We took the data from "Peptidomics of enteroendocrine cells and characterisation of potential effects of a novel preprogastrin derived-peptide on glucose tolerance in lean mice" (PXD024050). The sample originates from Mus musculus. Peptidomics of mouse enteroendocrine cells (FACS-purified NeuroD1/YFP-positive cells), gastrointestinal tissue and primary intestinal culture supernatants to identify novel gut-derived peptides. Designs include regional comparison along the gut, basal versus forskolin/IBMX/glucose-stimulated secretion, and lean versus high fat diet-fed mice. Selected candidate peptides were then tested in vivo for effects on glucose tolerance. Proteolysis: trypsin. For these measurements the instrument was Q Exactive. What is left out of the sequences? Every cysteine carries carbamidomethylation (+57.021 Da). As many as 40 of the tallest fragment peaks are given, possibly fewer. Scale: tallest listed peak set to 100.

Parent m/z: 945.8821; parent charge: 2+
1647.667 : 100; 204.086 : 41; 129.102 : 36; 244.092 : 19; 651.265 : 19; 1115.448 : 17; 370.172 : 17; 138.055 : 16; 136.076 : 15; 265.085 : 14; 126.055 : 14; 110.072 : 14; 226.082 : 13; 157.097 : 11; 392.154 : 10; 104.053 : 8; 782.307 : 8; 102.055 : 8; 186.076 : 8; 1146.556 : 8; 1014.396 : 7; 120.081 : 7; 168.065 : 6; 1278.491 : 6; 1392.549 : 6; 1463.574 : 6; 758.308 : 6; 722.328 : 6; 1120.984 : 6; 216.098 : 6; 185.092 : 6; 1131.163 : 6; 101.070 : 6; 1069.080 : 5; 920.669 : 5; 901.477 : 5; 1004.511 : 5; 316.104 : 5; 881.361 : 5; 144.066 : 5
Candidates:
- ENPSANYTTMMKEEMD (confident, 99%)
Modified residues: none; Cleavages seen: 10 of 15; Neutral mass: 1889.750 Da; Cleavage: one end was not made by the enzyme; Order taken from the database: P3-S4, T9-M10, K12-E14, M15-D16
Marked peaks: 265.09 y2, 651.27 y5, 782.31 y6, 1014.40 y8, 1115.45 y9, 1278.49 y10, 1392.55 y11, 1463.57 y12, 1647.67 y14, 881.36 y15(2+), 244.09 b2, 226.08 b2-H2O, 758.31 b7-H2O, 102.06 a1, 216.10 a2, 157.10 int. PS-CO, 185.09 int. PS, 370.17 int. NPSA, 104.05 imm(M), 136.08 imm(Y)